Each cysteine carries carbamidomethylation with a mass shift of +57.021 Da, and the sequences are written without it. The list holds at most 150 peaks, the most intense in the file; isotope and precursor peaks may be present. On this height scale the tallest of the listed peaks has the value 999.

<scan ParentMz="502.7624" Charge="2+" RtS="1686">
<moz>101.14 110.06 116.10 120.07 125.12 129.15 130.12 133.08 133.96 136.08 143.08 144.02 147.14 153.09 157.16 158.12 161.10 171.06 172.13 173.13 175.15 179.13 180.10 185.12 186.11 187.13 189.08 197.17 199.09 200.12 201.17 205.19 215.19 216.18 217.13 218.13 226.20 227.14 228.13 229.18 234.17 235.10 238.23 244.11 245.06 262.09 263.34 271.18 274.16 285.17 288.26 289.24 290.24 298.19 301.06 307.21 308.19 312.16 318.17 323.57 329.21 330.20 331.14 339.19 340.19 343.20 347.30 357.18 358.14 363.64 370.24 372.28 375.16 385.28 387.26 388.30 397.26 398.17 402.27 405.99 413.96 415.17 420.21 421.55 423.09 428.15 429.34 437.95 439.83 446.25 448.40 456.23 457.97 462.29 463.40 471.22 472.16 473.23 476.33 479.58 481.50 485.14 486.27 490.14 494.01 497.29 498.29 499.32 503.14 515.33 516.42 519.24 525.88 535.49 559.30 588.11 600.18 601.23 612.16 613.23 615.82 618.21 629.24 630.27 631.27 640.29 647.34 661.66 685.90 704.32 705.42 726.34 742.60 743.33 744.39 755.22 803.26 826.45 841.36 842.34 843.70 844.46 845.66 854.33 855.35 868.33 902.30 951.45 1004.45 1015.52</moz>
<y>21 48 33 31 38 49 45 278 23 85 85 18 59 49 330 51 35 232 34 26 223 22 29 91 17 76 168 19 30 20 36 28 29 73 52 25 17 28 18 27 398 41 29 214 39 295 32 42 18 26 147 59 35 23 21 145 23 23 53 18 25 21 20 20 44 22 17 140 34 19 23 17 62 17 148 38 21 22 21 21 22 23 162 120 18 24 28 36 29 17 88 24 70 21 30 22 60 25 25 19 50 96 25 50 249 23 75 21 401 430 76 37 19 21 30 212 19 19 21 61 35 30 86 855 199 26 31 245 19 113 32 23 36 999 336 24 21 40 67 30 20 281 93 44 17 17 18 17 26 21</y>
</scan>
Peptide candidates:
  CTLDQVIR, probability 99%
Modified residues: only the fixed ones
Formula: C41H73N13O14S
Explained intensity: 53%
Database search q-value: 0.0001
Protein: Tyrosine-protein phosphatase non-receptor type 14 (PTPN14, Q15678)
Position in protein: 133-140
Neutral mass: 1003.510 Da
Order taken from the database: none
Fragment matches: 133.08 a1, 157.16 y1-H2O, 175.15 y1, 234.17 a2, 244.11 b2-H2O, 262.09 b2, 271.18 y2-NH3, 288.26 y2, 357.18 b3-H2O, 358.14 b3-H2O isotope, 370.24 y3-NH3, 375.16 b3, 387.26 y3, 388.30 y3 isotope, 472.16 b4-H2O, 473.23 b4-H2O isotope, 490.14 b4, 494.01 parent-H2O^2+, 498.29 y4-NH3, 499.32 y4-NH3 isotope, 515.33 y4, 516.42 y4 isotope, 618.21 b5, 630.27 y5, 631.27 y5 isotope, 743.33 y6, 744.39 y6 isotope, 826.45 y7-H2O, 844.46 y7, 845.66 y7 isotope

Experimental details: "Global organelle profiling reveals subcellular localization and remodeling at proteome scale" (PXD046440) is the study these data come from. The study covers Homo sapiens and Human coronavirus OC43. Recorded for this sample: strain: HEK293; material: cells. Proteins were digested with trypsin. Fragmentation was carried out by HCD, with Orbitrap Fusion Lumos as the instrument. Expect fragment mass errors of up to 0.5 m/z.